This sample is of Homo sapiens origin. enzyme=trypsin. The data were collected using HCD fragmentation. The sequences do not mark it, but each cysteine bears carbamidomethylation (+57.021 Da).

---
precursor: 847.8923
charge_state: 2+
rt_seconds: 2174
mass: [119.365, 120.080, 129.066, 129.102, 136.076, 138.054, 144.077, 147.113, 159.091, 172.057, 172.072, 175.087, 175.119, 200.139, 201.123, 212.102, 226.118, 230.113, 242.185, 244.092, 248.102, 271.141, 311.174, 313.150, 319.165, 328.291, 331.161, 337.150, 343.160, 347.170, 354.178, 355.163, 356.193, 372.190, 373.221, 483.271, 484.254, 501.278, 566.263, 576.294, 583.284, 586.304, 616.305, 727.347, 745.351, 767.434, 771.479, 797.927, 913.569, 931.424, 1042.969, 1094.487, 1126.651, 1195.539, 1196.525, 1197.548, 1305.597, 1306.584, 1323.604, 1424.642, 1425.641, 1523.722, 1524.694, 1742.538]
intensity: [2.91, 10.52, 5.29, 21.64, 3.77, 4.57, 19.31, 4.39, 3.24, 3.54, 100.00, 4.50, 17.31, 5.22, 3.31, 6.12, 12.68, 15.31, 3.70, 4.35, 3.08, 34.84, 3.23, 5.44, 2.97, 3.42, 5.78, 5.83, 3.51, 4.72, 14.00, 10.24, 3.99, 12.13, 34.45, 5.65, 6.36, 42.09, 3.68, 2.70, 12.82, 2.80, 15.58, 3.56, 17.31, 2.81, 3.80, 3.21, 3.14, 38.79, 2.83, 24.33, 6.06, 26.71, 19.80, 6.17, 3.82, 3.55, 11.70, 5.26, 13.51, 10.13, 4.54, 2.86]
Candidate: [Carbamyl]-QVTQTYWEDQPTR [very strong, 99%]
Molecular formula: C73H107N21O26
Intensity explained: 76%
Organism: Homo sapiens
Residues whose order the peaks leave open: P11-T12
Ion assignments:
172.072	b1
501.278	y4
931.424	y7
271.141	b2
373.221	y3
1195.539	y9
1094.487	y8
144.077	a1
175.119	y1
745.351	y6
616.305	y5
230.113	internal-TQ
354.178	b3-H2O
583.284	b5-H2O
226.118	internal-QP
372.190	b3
1323.604	y10
355.163	b3-NH3
1523.722	y12
484.254	y4-NH3
212.102	internal-TQ-H2O
331.161	internal-TQT
483.271	y4-H2O
313.150	internal-TQT-H2O
1424.642	y11
244.092	internal-DQ
356.193	y3-NH3
1305.597	y10-H2O
136.076	imm(Y)
727.347	y6-H2O
1306.584	y10-NH3
201.123	internal-VT
159.091	imm(W)